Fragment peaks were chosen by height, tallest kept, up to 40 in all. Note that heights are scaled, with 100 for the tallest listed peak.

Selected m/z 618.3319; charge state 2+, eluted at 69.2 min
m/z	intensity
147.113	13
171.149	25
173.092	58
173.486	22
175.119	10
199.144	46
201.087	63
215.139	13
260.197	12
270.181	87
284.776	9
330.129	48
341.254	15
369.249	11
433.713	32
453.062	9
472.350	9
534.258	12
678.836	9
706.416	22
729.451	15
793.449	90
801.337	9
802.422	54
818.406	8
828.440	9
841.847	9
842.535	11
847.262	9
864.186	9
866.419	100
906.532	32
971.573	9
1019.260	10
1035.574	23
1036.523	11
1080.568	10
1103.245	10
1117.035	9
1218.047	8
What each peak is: 147.113 is y1 | 173.092 is a2 | 201.087 is b2 | 260.197 is y2 | 330.129 is b3 | 472.350 is y4 | 706.416 is y6 | 729.451 is y7-CH4SO | 793.449 is y7 | 842.535 is y8-CH4SO | 906.532 is y8 | 971.573 is y9-CH4SO | 1035.574 is y9
Likeliest peptide: AEEISSM(ox)VLIK (confidence 0.99)
PTMs: oxidation on M7 | Elemental formula: C53H94N12O19S | Calculated mass: 1234.6479 Da | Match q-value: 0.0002 | Stretches of unproven order: A1-E2, S6-M7, V8-L9

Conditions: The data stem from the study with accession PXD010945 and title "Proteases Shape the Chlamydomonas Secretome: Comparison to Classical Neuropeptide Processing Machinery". The sample comes from Chlamydomonas reinhardtii. Sample details: material: soluble secretome of mating gametes; extract: SDS-PAGE gel slice, tryptic digest. The protease here was trypsin. The instrument in this experiment was Orbitrap Fusion.